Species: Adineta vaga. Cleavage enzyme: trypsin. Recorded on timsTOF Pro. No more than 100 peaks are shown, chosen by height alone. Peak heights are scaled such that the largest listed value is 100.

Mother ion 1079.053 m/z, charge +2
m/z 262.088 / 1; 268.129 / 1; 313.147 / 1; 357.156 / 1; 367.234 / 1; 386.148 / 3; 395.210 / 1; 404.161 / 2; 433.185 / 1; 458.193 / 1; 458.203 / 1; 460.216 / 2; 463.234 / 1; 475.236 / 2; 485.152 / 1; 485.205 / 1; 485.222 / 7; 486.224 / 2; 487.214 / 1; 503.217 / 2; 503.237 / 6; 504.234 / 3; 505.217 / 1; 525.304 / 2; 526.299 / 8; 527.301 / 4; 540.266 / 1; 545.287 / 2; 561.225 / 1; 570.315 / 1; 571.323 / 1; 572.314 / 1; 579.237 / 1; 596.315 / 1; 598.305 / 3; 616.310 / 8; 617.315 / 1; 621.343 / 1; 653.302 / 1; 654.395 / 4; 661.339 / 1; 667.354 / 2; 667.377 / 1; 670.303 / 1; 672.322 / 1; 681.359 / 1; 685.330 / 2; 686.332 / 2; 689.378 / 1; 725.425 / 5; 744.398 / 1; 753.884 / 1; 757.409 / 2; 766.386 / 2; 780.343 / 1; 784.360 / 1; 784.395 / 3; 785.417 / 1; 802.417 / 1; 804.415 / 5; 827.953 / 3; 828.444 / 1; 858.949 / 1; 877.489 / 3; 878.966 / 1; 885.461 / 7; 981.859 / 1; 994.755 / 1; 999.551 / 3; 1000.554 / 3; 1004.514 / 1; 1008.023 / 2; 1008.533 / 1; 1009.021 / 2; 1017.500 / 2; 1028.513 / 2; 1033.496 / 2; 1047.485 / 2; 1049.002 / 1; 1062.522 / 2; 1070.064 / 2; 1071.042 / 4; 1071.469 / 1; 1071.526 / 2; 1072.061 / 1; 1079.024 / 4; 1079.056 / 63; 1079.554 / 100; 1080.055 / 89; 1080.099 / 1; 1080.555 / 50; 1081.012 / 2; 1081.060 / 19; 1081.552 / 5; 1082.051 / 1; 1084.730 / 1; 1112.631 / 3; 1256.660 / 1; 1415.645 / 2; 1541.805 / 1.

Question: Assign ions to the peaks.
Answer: 526.299 y6, 654.395 y7 +K, 725.425 y8 +A, 885.461 y9 +C(cam), 1541.805 y15, 827.953 y16(2+) +L, 877.489 y17(2+) +V, 1008.023 y19(2+) +C(cam)T, 404.161 b4, 503.237 b5 +V, 616.310 b6 +L, 802.417 b8 +SV, 386.148 b4-18, 485.222 b5-18, 598.305 b6-18, 685.330 b7-18, 784.395 b8-18, 475.236 a5, 1070.064 precursor-18(2+), 1079.056 precursor(2+), 486.224 b5-18 13C, 527.301 y6 13C, 617.315 b6 13C, 686.332 b7-18 13C, 1008.533 y19(2+) 13C, 1079.554 precursor(2+) 13C, 1080.055 precursor(2+) 13C2, 1080.555 precursor(2+) 13C3

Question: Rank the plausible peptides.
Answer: AAC(cam)TVLSVDEIIC(cam)AKPAGGPK
P(correct): 99%
Other contenders: none in contention

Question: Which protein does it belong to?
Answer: T-complex protein 1 subunit theta (XAT740_LOCUS13466, A0A814H5G8, Adineta ricciae), residues 532 to 552 (shared; other genes: 6).

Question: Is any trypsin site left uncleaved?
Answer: Missed sites: 0.

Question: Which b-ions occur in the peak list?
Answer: b4, b5, b6 and b8.